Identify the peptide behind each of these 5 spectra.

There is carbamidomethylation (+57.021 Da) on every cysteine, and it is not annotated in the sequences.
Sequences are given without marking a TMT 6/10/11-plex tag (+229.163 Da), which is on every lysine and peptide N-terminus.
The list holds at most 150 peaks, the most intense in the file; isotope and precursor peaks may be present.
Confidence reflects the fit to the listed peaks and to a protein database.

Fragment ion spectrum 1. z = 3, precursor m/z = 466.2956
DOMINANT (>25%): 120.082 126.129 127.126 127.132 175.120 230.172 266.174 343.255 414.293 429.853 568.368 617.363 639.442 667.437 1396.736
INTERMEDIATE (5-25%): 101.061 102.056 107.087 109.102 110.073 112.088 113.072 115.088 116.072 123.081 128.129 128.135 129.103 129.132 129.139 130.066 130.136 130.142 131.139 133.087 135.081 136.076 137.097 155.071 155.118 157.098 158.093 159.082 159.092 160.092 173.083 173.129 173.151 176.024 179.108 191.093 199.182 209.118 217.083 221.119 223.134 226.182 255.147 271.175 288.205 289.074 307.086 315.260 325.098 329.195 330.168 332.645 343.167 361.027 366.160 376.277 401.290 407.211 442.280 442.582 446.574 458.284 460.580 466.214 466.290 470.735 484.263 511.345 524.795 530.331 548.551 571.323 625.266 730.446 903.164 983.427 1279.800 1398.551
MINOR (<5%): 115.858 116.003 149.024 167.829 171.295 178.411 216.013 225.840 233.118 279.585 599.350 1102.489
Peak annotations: b(4) = 568.368 | y(1) = 175.120 | y(5) = 617.363 | b(2) = 414.293 | reporter ion = 127.126 | b(5) = 667.437 | reporter ion = 127.132 | reporter ion = 126.129 | b(1) = 343.255 | tag ion = 230.172 | a(5) = 639.442 | y(6) = 730.446 | y(2)-NH3 = 271.175 | reporter ion = 128.135 | y(3) = 401.290 | y(4) = 530.331 | a(1) = 315.260 | reporter ion = 128.129 | immonium E = 102.056 | int LSE = 330.168 | reporter ion = 131.139 | y(1)-NH3 = 158.093 | immonium R-NH3 = 112.088 | reporter ion = 130.142 | reporter ion = 129.132 | reporter ion = 129.139 | b(3) = 511.345 | y(2) = 288.205 | reporter ion = 130.136 | y(5)-H2O = 599.350
Candidates:
* IAPGVLSEILR 99%
Bond coverage: 10 of 10
Source protein: Selenide, water dikinase (selD, Q0K4H9)
Organism: Cupriavidus necator

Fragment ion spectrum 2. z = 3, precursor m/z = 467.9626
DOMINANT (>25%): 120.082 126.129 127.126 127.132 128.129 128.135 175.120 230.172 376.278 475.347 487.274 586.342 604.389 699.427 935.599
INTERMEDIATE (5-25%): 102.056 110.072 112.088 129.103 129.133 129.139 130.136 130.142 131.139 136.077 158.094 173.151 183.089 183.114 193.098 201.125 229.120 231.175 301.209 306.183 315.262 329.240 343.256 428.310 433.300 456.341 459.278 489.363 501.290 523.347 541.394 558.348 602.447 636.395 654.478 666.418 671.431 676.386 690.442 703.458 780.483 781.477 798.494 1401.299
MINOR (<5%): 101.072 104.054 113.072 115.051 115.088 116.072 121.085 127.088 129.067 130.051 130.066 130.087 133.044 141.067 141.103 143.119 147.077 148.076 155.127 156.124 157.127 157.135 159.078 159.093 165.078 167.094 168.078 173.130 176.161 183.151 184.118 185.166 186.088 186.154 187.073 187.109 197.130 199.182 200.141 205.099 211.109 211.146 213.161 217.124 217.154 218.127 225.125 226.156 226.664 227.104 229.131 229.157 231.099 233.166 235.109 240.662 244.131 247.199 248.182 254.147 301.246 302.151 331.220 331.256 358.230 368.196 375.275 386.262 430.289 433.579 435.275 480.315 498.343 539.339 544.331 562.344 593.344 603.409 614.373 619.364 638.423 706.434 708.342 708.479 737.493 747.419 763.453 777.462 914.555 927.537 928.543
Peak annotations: y(1) = 376.278 | reporter ion = 126.129 | reporter ion = 127.132 | b(4) = 586.342 | reporter ion = 127.126 | b(3) = 487.274 | tag ion = 230.172 | b(5) = 699.427 | reporter ion = 128.129 | y(2) = 475.347 | y(3) = 604.389 | reporter ion = 128.135 | reporter ion = 129.139 | a(4) = 558.348 | reporter ion = 129.133 | reporter ion = 130.136 | immonium E = 102.056 | reporter ion = 131.139 | y(4) = 703.458 | a(3) = 459.278 | a(5) = 671.431 | reporter ion = 130.142 | b(6) = 798.494 | b(1) = 301.209 | b(6)-H2O = 780.483 | tag ion M+1 = 231.175 | b(2) = 358.230 | b(7) M+1 = 928.543 | b(7) = 927.537
Candidates:
* AGEVLVEVK 99%
Bond coverage: 8 of 8
Source protein: S-(hydroxymethyl)glutathione dehydrogenase (adhC, Q0K1Y8)
Organism: Cupriavidus necator

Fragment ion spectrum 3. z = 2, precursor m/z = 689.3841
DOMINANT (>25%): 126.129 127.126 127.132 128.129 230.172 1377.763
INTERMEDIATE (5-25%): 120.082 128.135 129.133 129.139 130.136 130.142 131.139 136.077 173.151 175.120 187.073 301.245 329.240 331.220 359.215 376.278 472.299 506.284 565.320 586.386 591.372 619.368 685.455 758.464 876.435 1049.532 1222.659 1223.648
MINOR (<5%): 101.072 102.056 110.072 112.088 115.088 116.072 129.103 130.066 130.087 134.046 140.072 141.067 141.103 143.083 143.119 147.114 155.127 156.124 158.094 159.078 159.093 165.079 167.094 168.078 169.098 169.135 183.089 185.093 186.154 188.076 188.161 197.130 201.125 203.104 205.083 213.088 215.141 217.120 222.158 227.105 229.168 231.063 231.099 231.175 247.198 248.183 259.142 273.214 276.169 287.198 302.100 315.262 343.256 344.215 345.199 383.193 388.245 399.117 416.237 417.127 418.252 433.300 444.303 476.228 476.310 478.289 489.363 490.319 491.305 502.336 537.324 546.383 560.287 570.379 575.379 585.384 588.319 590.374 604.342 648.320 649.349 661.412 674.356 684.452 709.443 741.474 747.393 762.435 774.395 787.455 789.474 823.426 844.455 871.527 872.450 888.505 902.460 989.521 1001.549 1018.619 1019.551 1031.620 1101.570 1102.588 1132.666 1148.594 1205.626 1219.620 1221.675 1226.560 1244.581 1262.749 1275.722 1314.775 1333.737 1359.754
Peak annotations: reporter ion = 126.129 | reporter ion = 127.126 | reporter ion = 127.132 | tag ion = 230.172 | precursor = 1377.763 | reporter ion = 128.129 | b(1) = 359.215 | reporter ion = 128.135 | y(1) = 175.120 | reporter ion = 129.133 | reporter ion = 130.136 | reporter ion = 129.139 | reporter ion = 131.139 | b(6) = 876.435 | a(1) = 331.220 | reporter ion = 130.142 | immonium E = 102.056 | tag ion M+1 = 231.175 | y(1)-NH3 = 158.094 | y(9) = 1019.551 | y(4) = 502.336 | b(7) = 989.521 | b(5) = 747.393 | immonium R-NH3 = 112.088 | b(4) = 648.320 | y(2)-NH3 = 259.142 | b(8) = 1102.588 | y(8) = 888.505 | y(9)-H2O = 1001.549 | y(2) = 276.169
Candidates:
* EMGTVELLTR 90%
Bond coverage: 8 of 9

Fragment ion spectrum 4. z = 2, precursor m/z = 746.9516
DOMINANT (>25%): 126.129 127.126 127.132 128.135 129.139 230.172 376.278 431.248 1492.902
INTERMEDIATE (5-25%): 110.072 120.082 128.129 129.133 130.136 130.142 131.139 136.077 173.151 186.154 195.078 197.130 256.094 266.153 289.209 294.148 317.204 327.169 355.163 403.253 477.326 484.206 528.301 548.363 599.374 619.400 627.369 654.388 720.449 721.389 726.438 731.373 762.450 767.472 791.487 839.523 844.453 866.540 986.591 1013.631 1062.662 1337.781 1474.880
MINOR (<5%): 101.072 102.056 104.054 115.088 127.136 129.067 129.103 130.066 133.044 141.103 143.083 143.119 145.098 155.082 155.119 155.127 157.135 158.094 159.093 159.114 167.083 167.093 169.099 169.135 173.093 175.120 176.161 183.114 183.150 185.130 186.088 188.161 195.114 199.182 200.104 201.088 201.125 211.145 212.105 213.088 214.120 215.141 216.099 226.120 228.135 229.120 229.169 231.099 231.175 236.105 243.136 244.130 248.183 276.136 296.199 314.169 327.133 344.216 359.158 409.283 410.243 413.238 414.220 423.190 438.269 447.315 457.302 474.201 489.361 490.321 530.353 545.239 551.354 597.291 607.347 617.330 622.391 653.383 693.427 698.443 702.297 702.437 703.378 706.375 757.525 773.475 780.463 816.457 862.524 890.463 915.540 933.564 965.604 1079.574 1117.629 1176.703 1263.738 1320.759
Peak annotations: reporter ion = 126.129 | reporter ion = 127.126 | precursor = 1492.902 | reporter ion = 127.132 | tag ion = 230.172 | y(1) = 376.278 | reporter ion = 128.135 | b(2) = 431.248 | reporter ion = 129.139 | reporter ion = 129.133 | reporter ion = 128.129 | reporter ion = 130.136 | b(5) = 726.438 | b(4) = 627.369 | y(3) = 654.388 | reporter ion = 131.139 | y(4) = 767.472 | y(7) = 1062.662 | b(1) = 317.204 | immonium F = 120.082 | b(6) = 839.523 | y(5) = 866.540 | reporter ion = 130.142 | a(2) = 403.253 | a(4) = 599.374 | b(7) = 986.591 | b(3) = 528.301 | a(1) = 289.209 | a(5) = 698.443 | int PVV = 296.199 | immonium M = 104.054 | y(8) = 1176.703 | tag ion M+1 = 231.175 | b(8) = 1117.629 | b(2)-H2O = 413.238 | b(2)-NH3 = 414.220 | y(6) = 965.604 | int NPVV = 410.243 | reporter ion = 127.136 | int PVVL = 409.283
Candidates:
* SNPVVLFMK 99%
Bond coverage: 8 of 8

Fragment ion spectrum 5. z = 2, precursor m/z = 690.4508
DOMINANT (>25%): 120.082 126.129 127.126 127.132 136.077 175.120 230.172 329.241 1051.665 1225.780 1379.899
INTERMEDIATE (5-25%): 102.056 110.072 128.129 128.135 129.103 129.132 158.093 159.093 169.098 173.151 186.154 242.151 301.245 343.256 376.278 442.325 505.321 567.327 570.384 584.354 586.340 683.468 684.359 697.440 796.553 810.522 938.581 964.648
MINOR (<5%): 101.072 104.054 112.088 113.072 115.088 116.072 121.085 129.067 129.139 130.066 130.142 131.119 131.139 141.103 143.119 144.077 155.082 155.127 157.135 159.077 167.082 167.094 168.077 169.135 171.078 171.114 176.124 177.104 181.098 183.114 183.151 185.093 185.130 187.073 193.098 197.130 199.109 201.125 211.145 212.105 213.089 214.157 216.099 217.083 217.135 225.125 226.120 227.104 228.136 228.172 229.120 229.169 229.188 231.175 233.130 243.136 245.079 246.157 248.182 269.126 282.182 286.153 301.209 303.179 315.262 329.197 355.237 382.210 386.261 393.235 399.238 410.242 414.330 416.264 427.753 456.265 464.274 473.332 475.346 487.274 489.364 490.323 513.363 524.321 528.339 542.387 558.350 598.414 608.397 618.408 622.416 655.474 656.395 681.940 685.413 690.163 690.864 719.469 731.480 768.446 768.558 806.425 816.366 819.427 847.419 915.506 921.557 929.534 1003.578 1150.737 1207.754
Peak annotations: reporter ion = 126.129 | precursor = 1379.899 | reporter ion = 127.126 | reporter ion = 127.132 | tag ion = 230.172 | y(1) = 175.120 | b(1) = 329.241 | y(9) = 1051.665 | b(4) = 683.468 | reporter ion = 128.129 | b(5) = 796.553 | b(3) = 570.384 | a(1) = 301.245 | reporter ion = 128.135 | y(5) = 584.354 | b(2) = 442.325 | y(8) = 938.581 | y(5)-NH3 = 567.327 | reporter ion = 129.132 | y(7) = 810.522 | y(6) = 697.440 | y(1)-NH3 = 158.093 | b(7) = 964.648 | immonium Q = 101.072 | y(2)-NH3 = 286.153 | tag ion M+1 = 231.175 | immonium R-NH3 = 112.088 | reporter ion = 130.142 | int LPA = 282.182 | int LQL = 355.237 | a(3) = 542.387 | reporter ion = 131.139 | a(4) = 655.474 | precursor-NH3^2 = 681.940 | reporter ion = 129.139 | int PALQ = 410.242 | y(1) M+1 = 176.124 | y(3)-NH3 = 399.238 | y(8)-NH3 = 921.557 | a(2) = 414.330 | a(5) = 768.558 | y(3) = 416.264 | y(2) = 303.179
Candidates:
* VLQLLPALQR 99%
Bond coverage: 8 of 9
Source protein: IclR family transcriptional regulator (H16_B1889, Q0K003)
Organism: Cupriavidus necator

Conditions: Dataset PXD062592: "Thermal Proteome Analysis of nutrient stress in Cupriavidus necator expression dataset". The sample was taken from Cupriavidus necator H16. Cells lysed in urea or heated over a 30–100 °C gradient then lysed; tryptic digestion, TMT-10plex labelling for thermal profiling; nano-LC C18, 300 min gradient; Q Exactive positive mode, top-12 DDA HCD; MaxQuant search. Digestion of the proteins employed trypsin. Acquired on Q Exactive. Note that fragments of known charge are reported as if singly charged.